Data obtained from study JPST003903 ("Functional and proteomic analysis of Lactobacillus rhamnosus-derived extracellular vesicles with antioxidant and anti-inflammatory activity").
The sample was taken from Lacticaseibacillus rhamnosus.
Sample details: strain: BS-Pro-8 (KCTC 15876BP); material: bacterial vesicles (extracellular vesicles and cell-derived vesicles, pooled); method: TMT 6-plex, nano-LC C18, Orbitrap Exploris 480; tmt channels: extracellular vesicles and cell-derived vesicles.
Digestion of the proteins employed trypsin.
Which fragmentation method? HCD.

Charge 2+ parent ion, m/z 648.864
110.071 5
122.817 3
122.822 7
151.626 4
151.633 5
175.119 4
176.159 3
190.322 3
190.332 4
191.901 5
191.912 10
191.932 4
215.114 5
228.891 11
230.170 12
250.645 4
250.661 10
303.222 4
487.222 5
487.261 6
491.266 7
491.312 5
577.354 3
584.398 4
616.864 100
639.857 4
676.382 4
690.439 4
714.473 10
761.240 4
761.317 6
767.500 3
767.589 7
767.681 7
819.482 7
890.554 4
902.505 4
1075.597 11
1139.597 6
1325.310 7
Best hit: (tmt)-TFVIEVM(ox)GR - fairly confident
Modifications: a TMT 6/10/11-plex tag on the N-terminus and oxidation on M7; Elemental formula: C55[13C]4H98N13[15N]O16S; Monoisotopic mass: 1295.7110 Da; Matched intensity: 45%; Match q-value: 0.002; Taxon: Lacticaseibacillus rhamnosus; Residues the ladder does not order: T1-V3, V6-G8
Assigned peaks:
- 175.12: y1
- 577.35: b3
- 690.44: b4
- 819.48: b5
- 215.11: y2-NH3
- 902.51: y8-CH4SO
- 303.22: a1
- 616.86: parent-CH4SO++
- 639.86: parent-H2O++
- 230.17: intact tag